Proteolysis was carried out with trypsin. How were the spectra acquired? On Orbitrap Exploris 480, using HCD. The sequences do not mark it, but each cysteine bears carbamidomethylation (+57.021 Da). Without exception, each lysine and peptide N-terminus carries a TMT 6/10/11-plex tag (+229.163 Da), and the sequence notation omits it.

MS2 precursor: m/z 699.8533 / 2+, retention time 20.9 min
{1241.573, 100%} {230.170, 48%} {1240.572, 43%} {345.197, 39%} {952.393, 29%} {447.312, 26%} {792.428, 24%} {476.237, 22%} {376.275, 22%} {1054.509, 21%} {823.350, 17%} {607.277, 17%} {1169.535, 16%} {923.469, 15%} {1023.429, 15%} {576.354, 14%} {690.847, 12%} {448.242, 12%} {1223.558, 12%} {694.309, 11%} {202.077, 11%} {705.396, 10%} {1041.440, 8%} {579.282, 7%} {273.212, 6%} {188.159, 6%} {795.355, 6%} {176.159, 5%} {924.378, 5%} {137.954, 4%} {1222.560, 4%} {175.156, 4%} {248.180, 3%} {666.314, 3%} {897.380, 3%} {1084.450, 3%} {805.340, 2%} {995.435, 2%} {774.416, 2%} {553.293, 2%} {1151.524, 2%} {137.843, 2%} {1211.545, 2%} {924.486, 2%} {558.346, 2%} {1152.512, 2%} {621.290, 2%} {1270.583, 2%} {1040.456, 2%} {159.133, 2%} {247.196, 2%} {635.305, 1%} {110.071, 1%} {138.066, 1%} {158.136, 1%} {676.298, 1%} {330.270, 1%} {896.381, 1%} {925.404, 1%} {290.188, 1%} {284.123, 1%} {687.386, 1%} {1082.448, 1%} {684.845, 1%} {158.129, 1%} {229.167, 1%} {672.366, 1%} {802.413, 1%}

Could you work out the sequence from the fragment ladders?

For precursor m/z 699.8533 and charge 2+: neutral mass 1397.692 Da.

Starting from water plus a proton (19.018), the y series reads from the C-terminus:
y1 376.275: +357.257 = K(+229.16)
y2 447.312: +71.037 = A
y3 576.354: +129.042 = E
y4 705.396: +129.042 = E
y5 792.428: +87.032 = S
y6 923.469: +131.041 = M
y7 1054.509: +131.040 = M
Between the last y ion and the whole peptide (MH+): 344.19 = D with the terminal +229.16

From a start of one proton (1.007), the b ions read from the N-terminal end:
b1 345.197: +344.190 = D with the terminal +229.16
b2 476.237: +131.040 = M
b3 607.277: +131.040 = M
b4 694.309: +87.032 = S
b5 823.350: +129.041 = E
b6 952.393: +129.043 = E
b7 1023.429: +71.036 = A
Gap between the last b ion and the whole peptide (MH+, less water): 357.26 = K(+229.16)

So the match is DMMSEEAK, and its mass works out to 1397.694 Da.

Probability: 99%
Ions assigned: 230.170 (intact tag), 345.197 (b1), 376.275 (y1), 447.312 (y2), 448.242 (a2), 476.237 (b2), 558.346 (y3-H2O), 576.354 (y3), 579.282 (a3), 607.277 (b3), 666.314 (a4), 676.298 (b4-H2O), 687.386 (y4-H2O), 690.847 (precursor-H2O^2), 694.309 (b4), 705.396 (y4), 774.416 (y5-H2O), 792.428 (y5), 795.355 (a5), 805.340 (b5-H2O), 823.350 (b5), 923.469 (y6), 952.393 (b6), 995.435 (a7), 1023.429 (b7), 1054.509 (y7)